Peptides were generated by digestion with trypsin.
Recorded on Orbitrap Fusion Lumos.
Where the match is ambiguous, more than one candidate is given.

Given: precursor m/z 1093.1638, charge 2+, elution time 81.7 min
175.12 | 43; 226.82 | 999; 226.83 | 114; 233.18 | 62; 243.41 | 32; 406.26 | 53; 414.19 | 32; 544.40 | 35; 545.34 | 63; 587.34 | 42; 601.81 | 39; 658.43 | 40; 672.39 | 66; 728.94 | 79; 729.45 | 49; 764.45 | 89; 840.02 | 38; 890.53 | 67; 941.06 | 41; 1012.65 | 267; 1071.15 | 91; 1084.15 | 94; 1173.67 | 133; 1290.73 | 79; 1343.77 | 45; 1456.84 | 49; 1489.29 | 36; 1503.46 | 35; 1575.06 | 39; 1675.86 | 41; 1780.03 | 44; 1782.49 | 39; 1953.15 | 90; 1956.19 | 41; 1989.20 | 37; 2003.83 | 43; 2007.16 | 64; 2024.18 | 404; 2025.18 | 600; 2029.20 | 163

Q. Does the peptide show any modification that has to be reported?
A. Yes, it bears a TMTpro tag on the N-terminus and a TMTpro tag on K3.

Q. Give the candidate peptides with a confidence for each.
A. [TMTpro]-TGK[TMTpro]YDAVIALGTVIR 0.99

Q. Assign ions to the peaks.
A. y10 = 1012.65 | b5 = 1173.67 | parent-H2O^2 = 1084.15 | b9^2 = 764.45 | b8^2 = 728.94 | y12 = 1290.73 | y14^2 = 890.53 | b7^2 = 672.39 | y5 = 545.34 | b1 = 406.26 | y7 = 729.45 | b8 = 1456.84 | b7 = 1343.77 | y14 = 1780.03 | y1 = 175.12 | b13-NH3^2 = 941.06 | y6 = 658.43

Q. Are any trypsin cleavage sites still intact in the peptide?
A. 1 skipped, after K3.

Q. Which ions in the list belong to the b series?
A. b1, b5, b7, b8 and b9.

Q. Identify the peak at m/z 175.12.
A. The peak at m/z 175.12 belongs to y1, i.e. the last residue (R), charge 1+.